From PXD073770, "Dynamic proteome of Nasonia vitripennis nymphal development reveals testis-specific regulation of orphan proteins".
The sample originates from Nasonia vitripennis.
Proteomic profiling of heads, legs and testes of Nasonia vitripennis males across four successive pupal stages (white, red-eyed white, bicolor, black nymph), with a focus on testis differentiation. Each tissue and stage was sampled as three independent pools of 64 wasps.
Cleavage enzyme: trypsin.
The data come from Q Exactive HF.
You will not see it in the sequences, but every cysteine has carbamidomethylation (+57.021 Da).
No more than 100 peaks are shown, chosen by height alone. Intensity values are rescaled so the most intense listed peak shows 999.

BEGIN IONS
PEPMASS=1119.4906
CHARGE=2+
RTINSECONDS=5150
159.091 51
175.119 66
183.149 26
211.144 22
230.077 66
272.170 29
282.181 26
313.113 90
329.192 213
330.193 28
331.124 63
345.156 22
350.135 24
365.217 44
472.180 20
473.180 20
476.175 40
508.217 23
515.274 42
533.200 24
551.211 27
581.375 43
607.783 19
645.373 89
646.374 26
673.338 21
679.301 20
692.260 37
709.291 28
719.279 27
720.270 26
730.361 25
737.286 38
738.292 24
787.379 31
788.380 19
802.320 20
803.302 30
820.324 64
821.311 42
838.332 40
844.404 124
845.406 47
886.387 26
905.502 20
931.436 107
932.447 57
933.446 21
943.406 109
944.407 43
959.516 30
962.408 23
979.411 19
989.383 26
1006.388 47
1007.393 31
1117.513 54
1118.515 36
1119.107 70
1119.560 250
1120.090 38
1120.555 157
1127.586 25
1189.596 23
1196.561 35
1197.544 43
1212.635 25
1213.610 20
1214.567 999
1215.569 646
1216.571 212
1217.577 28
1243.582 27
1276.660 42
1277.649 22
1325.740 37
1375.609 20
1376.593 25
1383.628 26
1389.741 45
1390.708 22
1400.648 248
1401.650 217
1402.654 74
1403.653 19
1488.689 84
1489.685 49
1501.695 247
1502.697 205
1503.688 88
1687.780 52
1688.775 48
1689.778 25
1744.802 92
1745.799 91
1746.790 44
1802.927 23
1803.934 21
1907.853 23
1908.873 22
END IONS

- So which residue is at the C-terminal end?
  R, arginine.

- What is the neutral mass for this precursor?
  By the relation M = (m/z − 1.00728) × 2, M is 2236.967 Da.

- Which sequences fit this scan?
  NDTYGWTWPWSGGGGTWPGR
Conf.: firm, 99%

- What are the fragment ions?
  1214.567 y12, 1215.569 y12 M+1, 1400.648 y13, 1501.695 y14, 1401.650 y13 M+1, 329.192 y3, 1216.571 y12 M+2, 1502.697 y14 M+1, 844.404 y9, 931.436 y10, 1744.802 y16, 1745.799 y16 M+1, 313.113 b3-18, 1503.688 y14 M+2, 1402.654 y13 M+2, 175.119 y1, 230.077 b2, 820.324 b7-18, 331.124 b3, 932.447 y10 M+1, 1117.513 y11, 1687.780 y15, 159.091 imm. W, 1688.775 y15 M+1, 845.406 y9 M+1, 1746.790 y16 M+2, 1197.544 y12-17, 515.274 y4, 821.311 b7-17, 838.332 b7, 476.175 b4-18, 737.286 b6, 1118.515 y11 M+1, 1196.561 y12-18, 787.379 y8, 709.291 a6, 330.193 y3 M+1, 1217.577 y12 M+3, 719.279 b6-18, 551.211 b5, 1383.628 y13-17, 1689.778 y15 M+2, 730.361 y7, 533.200 b5-18, 738.292 b6 M+1, 508.217 TYGW internal, 1907.853 y17, 345.156 GWT internal, 933.446 y10 M+2, 673.338 y6, 607.783 y12^2+, 788.380 y8 M+1, 1403.653 y13 M+3

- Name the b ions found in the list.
  b2, b3, b5, b6 and b7.

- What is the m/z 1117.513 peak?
  m/z 1117.513 is identified as y11, representing the last 11 residues (WSGGGGTWPGR), charge 1+.